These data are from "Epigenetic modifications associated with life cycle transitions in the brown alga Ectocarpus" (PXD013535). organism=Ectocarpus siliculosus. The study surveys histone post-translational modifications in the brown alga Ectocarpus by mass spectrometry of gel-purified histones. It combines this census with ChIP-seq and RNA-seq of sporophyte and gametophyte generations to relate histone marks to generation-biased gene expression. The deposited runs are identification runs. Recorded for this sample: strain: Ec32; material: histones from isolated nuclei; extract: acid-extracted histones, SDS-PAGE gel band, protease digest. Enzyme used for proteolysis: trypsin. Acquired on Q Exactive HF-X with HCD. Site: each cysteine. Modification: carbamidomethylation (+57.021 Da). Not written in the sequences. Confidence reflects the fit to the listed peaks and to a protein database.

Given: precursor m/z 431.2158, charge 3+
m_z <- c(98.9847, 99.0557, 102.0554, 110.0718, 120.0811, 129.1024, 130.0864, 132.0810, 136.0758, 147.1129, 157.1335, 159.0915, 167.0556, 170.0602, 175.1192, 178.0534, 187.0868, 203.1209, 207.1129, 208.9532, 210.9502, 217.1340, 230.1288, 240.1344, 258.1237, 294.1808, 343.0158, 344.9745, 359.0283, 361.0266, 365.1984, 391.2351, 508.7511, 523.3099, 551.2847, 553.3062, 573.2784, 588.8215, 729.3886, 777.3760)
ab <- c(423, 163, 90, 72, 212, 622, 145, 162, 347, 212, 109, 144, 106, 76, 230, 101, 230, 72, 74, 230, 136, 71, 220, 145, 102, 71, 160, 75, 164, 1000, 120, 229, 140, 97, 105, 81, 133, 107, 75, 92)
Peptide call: AWEKQEEPFK
Conf.: 98%
Modified residues: none; Formula: C60H86N14O18; Calculated monoisotopic mass: 1290.6245 Da; Share of listed intensity explained: 32%; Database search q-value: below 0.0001; Taxon: Ectocarpus siliculosus; Observed mass: 1290.626 Da; Order not fixed by the main ion series: A1-W2, E3-K4, Q5-E7
What each peak is: y1-H2O (129.1024), y3 (391.2351), a2 (230.1288), imm(F) (120.0811), y1 (147.1129), y1-NH3 (130.0864), imm(W) (159.0915), y8-H2O^2+ (508.7511), b2 (258.1237), y6 (777.3760), imm(E) (102.0554), y2 (294.1808)